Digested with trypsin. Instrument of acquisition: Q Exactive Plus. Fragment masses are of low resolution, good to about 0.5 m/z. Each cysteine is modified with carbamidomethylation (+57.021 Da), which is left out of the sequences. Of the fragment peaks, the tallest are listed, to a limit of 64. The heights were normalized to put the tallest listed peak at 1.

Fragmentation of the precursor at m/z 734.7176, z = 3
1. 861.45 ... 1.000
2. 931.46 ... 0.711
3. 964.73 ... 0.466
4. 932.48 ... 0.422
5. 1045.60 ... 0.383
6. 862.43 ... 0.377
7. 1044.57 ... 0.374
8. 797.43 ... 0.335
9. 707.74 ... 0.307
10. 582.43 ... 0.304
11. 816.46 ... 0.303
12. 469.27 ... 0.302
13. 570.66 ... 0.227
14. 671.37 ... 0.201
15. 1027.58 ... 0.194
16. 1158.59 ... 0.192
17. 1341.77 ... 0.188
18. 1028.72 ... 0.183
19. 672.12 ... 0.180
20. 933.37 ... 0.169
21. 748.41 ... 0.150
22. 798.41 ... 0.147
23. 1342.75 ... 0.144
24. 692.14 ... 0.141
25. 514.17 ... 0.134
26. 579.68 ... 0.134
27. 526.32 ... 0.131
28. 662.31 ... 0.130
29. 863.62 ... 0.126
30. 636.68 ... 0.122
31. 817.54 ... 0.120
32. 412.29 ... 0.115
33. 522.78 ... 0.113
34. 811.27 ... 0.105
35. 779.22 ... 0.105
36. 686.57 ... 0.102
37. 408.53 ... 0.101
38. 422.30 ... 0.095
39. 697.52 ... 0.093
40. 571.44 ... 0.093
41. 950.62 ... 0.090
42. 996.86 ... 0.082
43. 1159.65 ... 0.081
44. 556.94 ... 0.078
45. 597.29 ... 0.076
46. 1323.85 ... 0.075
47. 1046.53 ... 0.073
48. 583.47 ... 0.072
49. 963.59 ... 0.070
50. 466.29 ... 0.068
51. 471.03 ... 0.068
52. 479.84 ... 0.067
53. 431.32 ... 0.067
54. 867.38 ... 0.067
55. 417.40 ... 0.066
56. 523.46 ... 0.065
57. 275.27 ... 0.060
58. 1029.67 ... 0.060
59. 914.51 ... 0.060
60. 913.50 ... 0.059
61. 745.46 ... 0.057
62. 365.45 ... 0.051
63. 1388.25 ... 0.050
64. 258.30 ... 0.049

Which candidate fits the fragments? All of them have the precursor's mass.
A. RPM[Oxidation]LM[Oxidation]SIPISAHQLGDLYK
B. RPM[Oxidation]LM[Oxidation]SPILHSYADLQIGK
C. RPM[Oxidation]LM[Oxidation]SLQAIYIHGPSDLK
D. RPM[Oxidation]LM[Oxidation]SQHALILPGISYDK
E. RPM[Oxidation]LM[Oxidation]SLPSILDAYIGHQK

E; RPM[Oxidation]LM[Oxidation]SLPSILDAYIGHQK.

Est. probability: 0.99
Annotated peaks:
- 275.27: y2
- 412.29: y3
- 469.27: y4
- 582.43: y5
- 745.46: y6
- 816.46: y7
- 931.46: y8
- 466.29: y8(2+)
- 1044.57: y9
- 522.78: y9(2+)
- 1341.77: y12
- 671.37: y12(2+)
- 748.41: b6
- 861.45: b7
- 431.32: b7(2+)
- 1045.60: b9
- 523.46: b9(2+)
- 1158.59: b10
- 636.68: b11(2+)
- 811.27: b14(2+)
- 867.38: b15(2+)
- 964.73: b17(2+)
- 913.50: y8-18
- 914.51: y8-17
- 579.68: y10(2+) or b10(2+)
- 1027.58: b9-18 or y9-17
- 583.47: y5 isotope
- 817.54: y7 isotope
- 862.43: b7 isotope
- 932.48: y8 isotope
- 1046.53: b9 isotope
- 1159.65: b10 isotope
- 1342.75: y12 isotope